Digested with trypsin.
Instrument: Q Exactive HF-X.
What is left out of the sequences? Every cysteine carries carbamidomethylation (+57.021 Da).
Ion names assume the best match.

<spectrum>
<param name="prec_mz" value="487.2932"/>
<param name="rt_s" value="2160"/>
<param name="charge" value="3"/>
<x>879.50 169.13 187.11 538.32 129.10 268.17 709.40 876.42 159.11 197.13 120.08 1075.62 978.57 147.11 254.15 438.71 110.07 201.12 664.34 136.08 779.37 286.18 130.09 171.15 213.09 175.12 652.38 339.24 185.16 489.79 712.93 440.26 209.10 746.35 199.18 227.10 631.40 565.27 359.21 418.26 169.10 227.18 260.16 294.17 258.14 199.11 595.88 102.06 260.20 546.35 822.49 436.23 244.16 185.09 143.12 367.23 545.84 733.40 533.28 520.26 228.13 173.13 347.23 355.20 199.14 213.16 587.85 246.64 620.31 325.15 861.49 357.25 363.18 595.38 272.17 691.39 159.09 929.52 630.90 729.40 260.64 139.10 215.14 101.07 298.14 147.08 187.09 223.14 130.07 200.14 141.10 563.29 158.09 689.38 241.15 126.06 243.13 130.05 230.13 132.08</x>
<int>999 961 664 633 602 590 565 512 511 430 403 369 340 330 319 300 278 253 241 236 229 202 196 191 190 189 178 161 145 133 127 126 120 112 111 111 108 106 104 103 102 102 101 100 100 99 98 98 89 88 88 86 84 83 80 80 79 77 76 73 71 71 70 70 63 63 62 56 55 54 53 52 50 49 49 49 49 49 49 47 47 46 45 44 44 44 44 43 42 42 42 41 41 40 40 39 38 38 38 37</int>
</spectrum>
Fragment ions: 147.11 (y1 +K), 260.20 (y2 +L), 347.23 (y3 +S), 418.26 (y4 +A), 652.38 (y6 +PH), 709.40 (y7 +G), 355.20 (y7++), 822.49 (y8 +I), 879.50 (y9 +G), 440.26 (y9++), 978.57 (y10 +V), 489.79 (y10++), 1075.62 (y11 +P), 538.32 (y11++), 587.85 (y12++ +V), 187.11 (b2 +VS), 286.18 (b3 +V), 129.10 (y1-H2O), 130.09 (y1-NH3), 201.12 (y4-NH3++), 691.39 (y7-H2O), 861.49 (y9-H2O), 169.10 (b2-H2O), 268.17 (b3-H2O), 367.23 (b4-H2O), 159.11 (a2), 169.13 (int. VP-CO), 171.15 (int. VV-CO), 197.13 (int. VP), 199.14 (int. VV), 209.10 (int. HA), 228.13 (int. GIG), 254.15 (int. PVG), 363.18 (int. GPHA), 110.07 (imm H)
Best candidate: VSVVPVGIGPHASLK
Conf.: 99%
Chemical formula: C67H114N18O18 | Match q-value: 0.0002 | Measured neutral mass: 1458.858 Da | Order not shown by the fragments: V1-S2, P10-H11